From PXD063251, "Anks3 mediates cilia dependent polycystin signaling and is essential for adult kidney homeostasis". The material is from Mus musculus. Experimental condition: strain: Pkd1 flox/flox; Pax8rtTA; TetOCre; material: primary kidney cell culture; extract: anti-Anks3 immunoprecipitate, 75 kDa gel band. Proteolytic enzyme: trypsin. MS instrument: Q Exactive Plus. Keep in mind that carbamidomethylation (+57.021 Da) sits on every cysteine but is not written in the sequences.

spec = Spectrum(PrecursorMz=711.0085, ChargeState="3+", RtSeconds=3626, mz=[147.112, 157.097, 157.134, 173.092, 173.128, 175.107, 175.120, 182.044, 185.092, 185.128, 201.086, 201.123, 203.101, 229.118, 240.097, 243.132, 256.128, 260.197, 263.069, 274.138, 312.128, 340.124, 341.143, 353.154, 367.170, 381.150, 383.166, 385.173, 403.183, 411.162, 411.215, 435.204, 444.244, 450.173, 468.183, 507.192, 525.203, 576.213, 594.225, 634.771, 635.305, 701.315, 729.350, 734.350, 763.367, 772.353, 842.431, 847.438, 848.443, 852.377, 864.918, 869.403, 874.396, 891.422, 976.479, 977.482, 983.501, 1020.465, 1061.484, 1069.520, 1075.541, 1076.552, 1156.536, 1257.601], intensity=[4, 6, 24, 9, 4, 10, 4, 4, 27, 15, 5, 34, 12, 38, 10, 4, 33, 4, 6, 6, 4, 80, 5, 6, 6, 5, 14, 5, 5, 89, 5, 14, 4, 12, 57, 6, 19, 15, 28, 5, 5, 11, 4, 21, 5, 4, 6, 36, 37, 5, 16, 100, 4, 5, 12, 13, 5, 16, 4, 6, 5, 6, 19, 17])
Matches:
1) TTAEPSSSLTSSIPASCHQR(+14.02) (prob. 0.60)
Fragment assignments: 869.403 = y7, 256.128 = b3-H2O, 185.092 = b2-H2O, 1156.536 = y10, 1257.601 = y11, 864.918 = y16^2+, 435.204 = y7^2+, 203.101 = b2, 701.315 = y5, 175.107 = a2, 274.138 = b3, 1069.520 = y9, 403.183 = b4, 852.377 = y7-NH3, 385.173 = b4-H2O, 729.350 = y13^2+, 772.353 = y6